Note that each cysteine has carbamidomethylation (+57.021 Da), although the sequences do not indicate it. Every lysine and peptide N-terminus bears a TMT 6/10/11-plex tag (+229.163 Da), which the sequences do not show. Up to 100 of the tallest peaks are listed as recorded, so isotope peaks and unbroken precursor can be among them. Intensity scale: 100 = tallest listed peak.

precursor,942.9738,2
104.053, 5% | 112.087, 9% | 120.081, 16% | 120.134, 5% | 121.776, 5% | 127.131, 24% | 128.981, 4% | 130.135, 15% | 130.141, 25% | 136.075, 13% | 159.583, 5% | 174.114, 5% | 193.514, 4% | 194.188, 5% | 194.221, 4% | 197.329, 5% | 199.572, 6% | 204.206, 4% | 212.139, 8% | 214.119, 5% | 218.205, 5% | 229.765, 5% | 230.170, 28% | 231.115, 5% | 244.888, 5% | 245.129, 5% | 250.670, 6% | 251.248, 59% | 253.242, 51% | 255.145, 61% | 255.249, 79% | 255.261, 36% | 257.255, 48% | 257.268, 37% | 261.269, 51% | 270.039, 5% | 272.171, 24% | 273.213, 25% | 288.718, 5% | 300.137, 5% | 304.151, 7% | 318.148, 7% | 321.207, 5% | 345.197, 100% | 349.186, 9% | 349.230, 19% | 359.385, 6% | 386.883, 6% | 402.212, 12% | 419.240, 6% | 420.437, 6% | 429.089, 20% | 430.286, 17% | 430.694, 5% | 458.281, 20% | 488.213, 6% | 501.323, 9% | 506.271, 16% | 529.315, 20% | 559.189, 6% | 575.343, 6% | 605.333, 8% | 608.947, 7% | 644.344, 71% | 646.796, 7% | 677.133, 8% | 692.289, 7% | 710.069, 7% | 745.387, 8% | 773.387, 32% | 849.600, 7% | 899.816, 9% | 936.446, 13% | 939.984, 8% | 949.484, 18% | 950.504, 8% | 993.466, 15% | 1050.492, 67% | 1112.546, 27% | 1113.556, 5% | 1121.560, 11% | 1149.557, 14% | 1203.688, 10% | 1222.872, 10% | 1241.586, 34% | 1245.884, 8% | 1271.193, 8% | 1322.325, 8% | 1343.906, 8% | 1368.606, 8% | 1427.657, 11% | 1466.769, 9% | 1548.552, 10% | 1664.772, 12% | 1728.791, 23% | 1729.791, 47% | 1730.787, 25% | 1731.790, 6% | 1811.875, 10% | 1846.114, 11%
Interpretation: DLADEYGGVMVSFPR
Probability: 99%
Modified residues: only the fixed ones | Elemental formula: C81[13C]4H130N19[15N]O26S | Explained intensity: 47% | Cleavages seen: 13 of 14 | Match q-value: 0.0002 | Protein: Vigilin (A0A3Q2GMX5) | Residues: 826-840 | Protein's organism: Cyprinodon variegatus | Observed mass: 1883.933 Da | Residues the ladder does not order: P14-R15
Identified fragments: 104.05 immonium M; 112.09 immonium R-NH3; 120.08 immonium F; 127.13 reporter ion; 130.14 reporter ion; 130.14 reporter ion; 136.08 immonium Y; 214.12 GGV internal; 230.17 cleaved tag; 231.12 VM internal; 245.13 FP internal; 255.15 y2-NH3; 272.17 y2; 300.14 MVS-H2O internal; 318.15 MVS internal; 345.20 b1; 402.21 y3-NH3; 419.24 y3; 430.29 a2; 458.28 b2; 501.32 a3; 506.27 y4; 529.32 b3; 605.33 y5; 644.34 b4; 745.39 a5; 773.39 b5; 936.45 b6; 949.48 y9; 993.47 b7; 1050.49 b8; 1112.55 y10; 1113.56 y10+i; 1121.56 a9; 1149.56 b9; 1241.59 y11; 1427.66 y13

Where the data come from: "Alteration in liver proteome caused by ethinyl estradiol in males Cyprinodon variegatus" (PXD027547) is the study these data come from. The sample comes from Cyprinodon variegatus. Conditions of this sample: run type: fraction series; material: liver; sex: male; TMT mix: 5 ethinyl estradiol 100 ng/L pools and 5 solvent control (DMSO) pools; time: 7 days exposure. Protein digestion was performed with trypsin. Acquired on LTQ Orbitrap Elite.